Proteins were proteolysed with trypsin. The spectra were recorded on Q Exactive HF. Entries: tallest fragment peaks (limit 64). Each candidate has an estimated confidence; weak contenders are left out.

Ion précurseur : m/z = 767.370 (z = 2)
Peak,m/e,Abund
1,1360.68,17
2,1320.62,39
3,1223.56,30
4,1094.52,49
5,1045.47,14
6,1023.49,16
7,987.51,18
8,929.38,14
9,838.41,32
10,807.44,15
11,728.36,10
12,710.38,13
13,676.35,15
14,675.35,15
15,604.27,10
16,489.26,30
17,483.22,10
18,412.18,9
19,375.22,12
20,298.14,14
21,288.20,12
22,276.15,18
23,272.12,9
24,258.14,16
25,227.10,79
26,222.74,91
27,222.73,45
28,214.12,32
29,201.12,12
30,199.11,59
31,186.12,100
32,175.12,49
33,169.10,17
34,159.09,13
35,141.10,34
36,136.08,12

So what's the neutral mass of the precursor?
1532.725 Da, where the mass equals 2 times (m/z − 1.00728).

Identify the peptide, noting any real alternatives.
NVPEANAYWNVEK
Reliability: near certain

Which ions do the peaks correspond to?
136.08: Imm-Y | 159.09: Imm-W | 186.12: a2 | 199.11: int PE-CO | 214.12: b2 | 227.10: int PE | 258.14: y2-H2O | 276.15: y2 | 298.14: int PEA | 375.22: y3 | 412.18: int PEAN | 483.22: int PEANA | 489.26: y4 | 675.35: y5 | 838.41: y6 | 1023.49: y8 | 1045.47: b9 | 1094.52: y9 | 1223.56: y10 | 1320.62: y11

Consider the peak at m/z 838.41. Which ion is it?
The ion observed at m/z 838.41 is y6. It represents the last 6 residues (YWNVEK), charge 1+.

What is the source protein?
Dihydrolipoamide acetyltransferase component of pyruvate dehydrogenase complex (KK1_040363, A0A151R6Y4), residues 337 to 349.

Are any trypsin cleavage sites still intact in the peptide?
None.